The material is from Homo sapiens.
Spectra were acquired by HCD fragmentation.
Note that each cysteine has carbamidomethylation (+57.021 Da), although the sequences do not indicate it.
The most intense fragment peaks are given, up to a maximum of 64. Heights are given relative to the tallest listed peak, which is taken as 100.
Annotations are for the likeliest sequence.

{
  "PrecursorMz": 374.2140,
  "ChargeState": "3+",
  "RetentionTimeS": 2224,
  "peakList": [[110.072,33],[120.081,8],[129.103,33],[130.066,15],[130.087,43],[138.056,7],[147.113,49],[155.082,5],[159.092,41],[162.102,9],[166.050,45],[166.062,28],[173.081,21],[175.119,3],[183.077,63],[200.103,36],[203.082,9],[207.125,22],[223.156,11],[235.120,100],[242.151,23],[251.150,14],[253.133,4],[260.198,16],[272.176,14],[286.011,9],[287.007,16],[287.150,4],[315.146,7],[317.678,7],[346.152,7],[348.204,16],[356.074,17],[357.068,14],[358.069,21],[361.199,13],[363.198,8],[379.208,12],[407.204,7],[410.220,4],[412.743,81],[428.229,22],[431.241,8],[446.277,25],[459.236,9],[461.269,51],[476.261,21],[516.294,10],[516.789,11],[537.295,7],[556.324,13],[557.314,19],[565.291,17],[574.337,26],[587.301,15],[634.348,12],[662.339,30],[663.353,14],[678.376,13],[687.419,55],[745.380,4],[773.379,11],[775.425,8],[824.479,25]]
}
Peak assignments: immonium H (110.072); y1-H2O (129.103); y1-NH3 (130.087); y1 (147.113); immonium W (159.092); b2-NH3 (183.077); b2 (200.103); internal PH-CO (207.125); internal HI-CO (223.156); internal PH (235.120); internal IQ (242.151); internal HI (251.150); y2 (260.198); internal QW-CO (287.150); internal QW (315.146); internal PHI (348.204); internal HIQ (379.208); y6++ (412.743); internal IQW (428.229); y3 (446.277); y7++ (461.269); internal QPHI (476.261); y8-NH3++ (516.789); y4-H2O (556.324); y4-NH3 (557.314); internal HIQW (565.291); y4 (574.337); internal PHIQW (662.339); y5 (687.419); internal PHIQWI (775.425); y6 (824.479)
Suggested sequence: AQPHIQWIK [low, 50%]; alternatively AQPHIQWLK [low, 50%]
Leucine and isoleucine cannot be told apart here.
Observed mass: 1119.620 Da